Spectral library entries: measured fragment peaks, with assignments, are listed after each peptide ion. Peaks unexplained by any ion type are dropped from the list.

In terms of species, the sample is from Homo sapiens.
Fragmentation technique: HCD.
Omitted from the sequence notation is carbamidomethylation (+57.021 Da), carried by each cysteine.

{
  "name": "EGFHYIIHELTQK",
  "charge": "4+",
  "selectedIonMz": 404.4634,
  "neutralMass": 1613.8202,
  "peakList": {"110.072": [100.0, "immonium H"],"120.081": [88.4, "immonium F"],"129.103": [51.0, "y1-H2O"],"130.087": [17.2, "y1-NH3"],"136.076": [35.0, "immonium Y"],"147.113": [21.4, "y1"],"169.061": [11.7, "b2-H2O"],"197.129": [3.8, "int LT-H2O"],"215.139": [6.5, "int LT"],"227.098": [8.3, "b4-H2O++"],"230.114": [11.7, "int TQ"],"251.150": [13.3, "int IH"],"257.161": [6.8, "y2-H2O"],"258.146": [16.9, "y2-NH3"],"267.109": [9.0, "int HE"],"273.135": [3.4, "int HY-CO"],"275.170": [3.2, "y2"],"285.135": [14.1, "int FH"],"301.129": [4.3, "int HY"],"342.158": [11.6, "int GFH"],"369.201": [3.2, "y6-H2O++"],"376.219": [20.2, "y3"],"378.206": [30.6, "y6++"],"380.192": [4.1, "int IHE"],"414.217": [4.0, "int HYI"],"427.904": [31.9, "y10+++"],"434.750": [20.4, "y7++"],"453.188": [27.5, "b4-H2O"],"476.928": [11.8, "y11+++"],"489.304": [14.9, "y4"],"490.243": [14.5, "b12+++"],"491.292": [6.7, "y8++"],"495.934": [25.5, "y12+++"],"499.247": [11.9, "b8++"],"527.299": [9.9, "int HYII"],"554.763": [27.6, "b9-H2O++"],"572.822": [15.3, "y9++"],"600.334": [3.2, "y5-H2O"],"611.300": [6.5, "b10-H2O++"],"616.252": [21.3, "b5-H2O"],"618.351": [27.3, "y5"],"641.349": [9.2, "y10++"],"729.337": [19.1, "b6-H2O"],"755.409": [16.0, "y6"],"842.416": [15.3, "b7-H2O"],"868.485": [9.6, "y7"]}
}
Confidence in the match: secure

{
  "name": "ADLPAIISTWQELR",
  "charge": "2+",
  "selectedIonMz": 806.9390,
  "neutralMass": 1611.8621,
  "peakList": {"141.103": [7.3, "int PA-CO"],"159.092": [7.2, "immonium W"],"169.097": [40.0, "int PA"],"173.129": [10.8, "int IS-CO"],"175.119": [7.2, "y1"],"187.072": [3.3, "b2"],"201.124": [17.7, "int IS"],"229.118": [8.5, "int DL"],"282.181": [38.5, "int LPA"],"288.203": [10.8, "y2"],"300.155": [12.9, "b3"],"395.265": [8.2, "int LPAI"],"397.209": [7.6, "b4"],"450.233": [7.6, "b5-H2O"],"468.246": [20.4, "b5"],"482.300": [2.9, "int PAIIS"],"545.304": [9.6, "y4"],"563.320": [2.8, "b6-H2O"],"581.331": [13.9, "b6"],"657.367": [15.1, "y11++"],"731.380": [16.7, "y5"],"832.432": [25.9, "y6"],"902.437": [3.0, "y7-NH3"],"919.463": [100.0, "y7"],"1032.547": [87.5, "y8"],"1145.634": [35.9, "y9"],"1216.663": [21.1, "y10"],"1313.722": [44.7, "y11"]}
}
Confidence in the match: secure

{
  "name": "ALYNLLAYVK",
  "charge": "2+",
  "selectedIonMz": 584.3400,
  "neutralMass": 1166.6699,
  "peakList": {"129.103": [47.6, "y1-H2O"],"130.087": [13.9, "y1-NH3"],"136.076": [99.6, "immonium Y"],"147.113": [26.7, "y1"],"157.134": [100.0, "a2"],"185.129": [32.3, "b2"],"200.140": [4.6, "int NL-CO"],"207.114": [6.6, "int AY-CO"],"228.135": [6.9, "int NL"],"235.109": [8.8, "int AY"],"246.182": [15.7, "y2"],"278.114": [27.5, "int YN"],"298.213": [6.1, "int LLA"],"334.176": [2.6, "int AYV"],"341.219": [6.9, "int NLL"],"348.192": [15.7, "b3"],"391.198": [17.2, "int LYN"],"409.247": [26.5, "y3"],"412.258": [9.5, "int NLLA"],"447.261": [5.0, "int LAYV"],"462.234": [7.0, "b4"],"480.283": [38.4, "y4"],"547.325": [5.5, "a5"],"558.290": [12.7, "b5-NH3"],"575.319": [11.1, "b5"],"593.368": [38.5, "y5"],"706.452": [30.6, "y6"],"803.468": [6.0, "y7-NH3"],"820.497": [35.9, "y7"],"983.558": [39.9, "y8"]}
}
Confidence in the match: probable

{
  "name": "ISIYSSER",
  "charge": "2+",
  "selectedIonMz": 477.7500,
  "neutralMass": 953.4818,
  "peakList": {"136.077": [16.5, "immonium Y"],"173.130": [33.6, "a2"],"175.121": [16.6, "y1"],"183.114": [4.5, "b2-H2O"],"201.125": [27.2, "b2"],"217.083": [1.0, "int SE"],"249.162": [9.3, "int IY-CO"],"277.157": [3.2, "int IY"],"287.136": [1.3, "y2-NH3"],"296.199": [12.0, "b3-H2O"],"321.151": [1.3, "y5++"],"364.190": [1.2, "int SIY"],"374.169": [2.8, "y3-NH3"],"391.198": [5.7, "y3"],"461.203": [3.3, "y4-NH3"],"623.284": [3.2, "y5-H2O"],"624.271": [5.3, "y5-NH3"],"641.295": [100.0, "y5"],"737.349": [1.6, "y6-NH3"],"754.379": [65.3, "y6"],"823.396": [8.4, "y7-H2O"],"841.411": [94.2, "y7"]}
}
Confidence in the match: secure

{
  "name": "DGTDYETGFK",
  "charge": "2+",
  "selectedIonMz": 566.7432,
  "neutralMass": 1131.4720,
  "peakList": {"84.045": [20.4, "immonium E-H2O"],"84.081": [13.5, "immonium K-NH3"],"88.040": [41.9, "a1"],"102.055": [4.7, "immonium E"],"120.081": [17.9, "immonium F"],"129.102": [28.7, "y1-H2O"],"130.086": [17.8, "y1-NH3"],"131.082": [7.0, "int GT-CO"],"136.076": [27.6, "immonium Y"],"141.066": [5.1, "int GT-H2O"],"145.061": [26.9, "a2"],"147.113": [42.1, "y1"],"155.045": [2.8, "b2-H2O"],"159.077": [8.9, "int GT"],"173.056": [50.6, "b2"],"189.087": [10.0, "int TD-CO"],"199.071": [19.9, "int TD-H2O"],"217.082": [16.0, "int TD"],"246.108": [14.2, "a3"],"251.103": [8.9, "int DY-CO"],"256.093": [24.8, "b3-H2O"],"274.103": [22.8, "b3"],"276.170": [4.7, "y2-H2O"],"279.098": [5.8, "int DY"],"288.119": [2.9, "int ETG"],"293.112": [6.0, "int YE"],"294.181": [19.8, "y2"],"306.145": [2.2, "int TGF"],"351.202": [35.1, "y3"],"371.118": [15.5, "b4-H2O"],"372.680": [4.1, "y6++"],"389.130": [7.4, "b4"],"394.161": [2.5, "int YET"],"408.139": [3.6, "int DYE"],"434.239": [3.1, "y4-H2O"],"452.250": [64.6, "y4"],"471.714": [13.3, "y8-H2O++"],"480.718": [2.6, "y8++"],"500.224": [30.3, "y9-H2O++"],"534.181": [5.4, "b5-H2O"],"557.737": [21.4, "p-H2O++"],"563.282": [14.1, "y5-H2O"],"581.292": [58.0, "y5"],"663.223": [2.6, "b6-H2O"],"726.346": [4.4, "y6-H2O"],"744.356": [98.1, "y6"],"821.296": [2.9, "b8-H2O"],"841.370": [7.6, "y7-H2O"],"859.382": [100.0, "y7"],"942.411": [3.1, "y8-H2O"],"960.432": [19.2, "y8"]}
}
Confidence in the match: secure

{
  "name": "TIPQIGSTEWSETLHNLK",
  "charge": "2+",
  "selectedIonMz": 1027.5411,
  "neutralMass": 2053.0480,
  "peakList": {"110.072": [12.7, "immonium H"],"129.104": [3.4, "y1-H2O"],"130.088": [2.5, "y1-NH3"],"147.114": [6.0, "y1"],"159.094": [1.3, "immonium W"],"187.146": [18.5, "a2"],"197.130": [2.9, "b2-H2O"],"198.125": [13.7, "int PQ-CO"],"215.141": [2.1, "b2"],"226.120": [100.0, "int PQ"],"242.153": [1.8, "int QI"],"252.111": [9.6, "int HN"],"260.198": [2.7, "y2"],"294.185": [2.2, "b3-H2O"],"339.206": [27.2, "int IPQ"],"357.214": [2.8, "y3-NH3"],"365.198": [1.6, "int LHN"],"374.244": [13.7, "y3"],"396.228": [7.2, "int PQIG"],"422.243": [2.4, "b4-H2O"],"494.274": [3.2, "y4-NH3"],"511.303": [20.8, "y4"],"624.389": [7.5, "y5"],"725.441": [11.2, "y6"],"807.911": [3.5, "y14++"],"854.483": [2.2, "y7"],"863.432": [6.8, "y15-NH3++"],"911.466": [2.8, "y16-H2O++"],"911.969": [6.9, "y16-NH3++"],"920.473": [33.4, "y16++"],"941.515": [20.9, "y8"],"1127.591": [18.6, "y9"],"1238.618": [2.1, "y10-H2O"],"1256.625": [3.0, "y10"],"1257.631": [3.1, "y10 isotope"],"1357.684": [9.7, "y11"],"1444.714": [8.7, "y12"],"1484.712": [3.7, "y13-NH3"],"1501.745": [21.6, "y13"],"1614.828": [14.2, "y14"]}
}
Confidence in the match: secure